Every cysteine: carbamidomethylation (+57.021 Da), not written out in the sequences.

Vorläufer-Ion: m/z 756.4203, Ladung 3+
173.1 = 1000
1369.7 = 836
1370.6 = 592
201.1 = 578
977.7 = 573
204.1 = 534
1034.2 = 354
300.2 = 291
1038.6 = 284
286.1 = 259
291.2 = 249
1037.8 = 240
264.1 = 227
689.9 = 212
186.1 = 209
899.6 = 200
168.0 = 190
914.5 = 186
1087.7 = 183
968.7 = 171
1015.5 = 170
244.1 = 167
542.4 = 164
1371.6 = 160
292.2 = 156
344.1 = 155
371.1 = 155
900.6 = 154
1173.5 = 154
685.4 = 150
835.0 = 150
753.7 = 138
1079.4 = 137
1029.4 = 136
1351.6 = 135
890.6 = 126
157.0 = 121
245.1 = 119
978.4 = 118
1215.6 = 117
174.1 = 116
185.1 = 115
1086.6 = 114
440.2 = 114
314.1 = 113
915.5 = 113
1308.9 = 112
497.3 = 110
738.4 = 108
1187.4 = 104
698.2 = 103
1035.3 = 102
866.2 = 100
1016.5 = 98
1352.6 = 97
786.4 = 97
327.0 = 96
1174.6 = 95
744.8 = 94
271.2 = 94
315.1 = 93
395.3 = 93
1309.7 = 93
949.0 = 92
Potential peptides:
1. SLIGVEYK(+8)PVSATGAEDK(+8)DK(+8)K(+8)	0.99
Monoisotopic mass: 2266.2362 Da; Precursor mass error: +1.3 ppm; Intensity explained: 59%; Bond coverage: 15 of 20; Source protein: Bifunctional glutamate/proline--tRNA ligase (EPRS1, P07814); Protein positions: 944-964; Protein's organism: Homo sapiens; Order taken from the database: S1-L2, P9-V10, G14-A15, E16-D17
Peak annotations:
a2	173.1
y13	1369.7
y13 M+1	1370.6
b2	201.1
y18²⁺	977.7
y3²⁺	204.1
y19²⁺	1034.2
a3	286.1
y2	291.2
y19³⁺	689.9
y16²⁺	899.6
y8	914.5
y9	1015.5
y4	542.4
b4	371.1
y11	1173.5
y13²⁺	685.4
y15²⁺	835.0
y14²⁺	753.7
y16-H2O²⁺	890.6
y10	1086.6
b3	314.1
y8 M+1	915.5
y9 M+1	1016.5
y6	786.4
y11 M+1	1174.6
y17²⁺	949.0

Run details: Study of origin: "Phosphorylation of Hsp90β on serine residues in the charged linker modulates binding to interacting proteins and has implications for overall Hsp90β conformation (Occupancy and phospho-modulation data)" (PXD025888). The sample under study is from Homo sapiens. Data acquired on Orbitrap Fusion. MS2 resolution: low (0.5 m/z tolerance).